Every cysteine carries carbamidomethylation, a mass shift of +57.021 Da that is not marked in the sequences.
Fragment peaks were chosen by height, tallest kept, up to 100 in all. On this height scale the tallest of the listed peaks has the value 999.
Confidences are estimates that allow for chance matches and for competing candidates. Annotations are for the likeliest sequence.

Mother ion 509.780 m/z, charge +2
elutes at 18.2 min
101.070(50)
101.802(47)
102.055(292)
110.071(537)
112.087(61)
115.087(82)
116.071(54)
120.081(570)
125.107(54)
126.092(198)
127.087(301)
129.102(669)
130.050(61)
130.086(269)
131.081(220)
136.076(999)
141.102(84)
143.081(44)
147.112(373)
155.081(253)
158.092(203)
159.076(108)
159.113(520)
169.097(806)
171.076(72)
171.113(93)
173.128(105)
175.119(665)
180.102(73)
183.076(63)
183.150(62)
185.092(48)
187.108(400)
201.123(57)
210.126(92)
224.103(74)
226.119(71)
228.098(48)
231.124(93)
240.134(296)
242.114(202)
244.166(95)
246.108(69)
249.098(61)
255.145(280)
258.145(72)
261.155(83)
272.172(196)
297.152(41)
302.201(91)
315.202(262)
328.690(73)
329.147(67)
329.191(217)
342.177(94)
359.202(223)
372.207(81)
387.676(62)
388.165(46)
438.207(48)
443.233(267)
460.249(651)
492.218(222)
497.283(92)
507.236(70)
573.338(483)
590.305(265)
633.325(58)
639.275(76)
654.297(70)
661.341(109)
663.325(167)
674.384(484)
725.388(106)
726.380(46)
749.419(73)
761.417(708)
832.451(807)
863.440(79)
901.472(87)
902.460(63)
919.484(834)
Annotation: 112.09 [imm R-NH3], 131.08 [internal-SA-CO], 158.09 [y1-NH3], 159.08 [internal-SA], 159.11 [a2], 169.10 [b2-H2O], 175.12 [y1], 185.09 [internal-SP], 187.11 [b2], 228.10 [internal-SAS-H2O], 240.13 [b3-H2O], 246.11 [internal-SAS], 255.15 [y2-NH3], 258.15 [b3], 272.17 [y2], 328.69 [y6-H2O^2], 342.18 [y3-NH3], 359.20 [y3], 372.21 [y7-H2O^2], 460.25 [y4], 573.34 [y5], 674.38 [y6], 761.42 [y7], 832.45 [y8], 901.47 [y9-H2O], 902.46 [y9-NH3], 919.48 [y9]
Putative peptide: VSASTLTSPR, secure, 99%
Mods: none
Formula: C42H75N13O16
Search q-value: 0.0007
Source protein: Uncharacterized protein (PTTT1_LOCUS19151, A0A8J9X2U3)
Protein positions: 657-666
Taxon: Phaeodactylum tricornutum

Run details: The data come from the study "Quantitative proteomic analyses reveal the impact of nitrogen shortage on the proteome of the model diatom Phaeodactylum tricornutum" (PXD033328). Organism: Phaeodactylum tricornutum. Sample details: strain: Pt1 CCMP2561; material: cells; time: 7 days. Protease for the digest: trypsin. Precursors were fragmented using HCD; instrument: Q Exactive HF.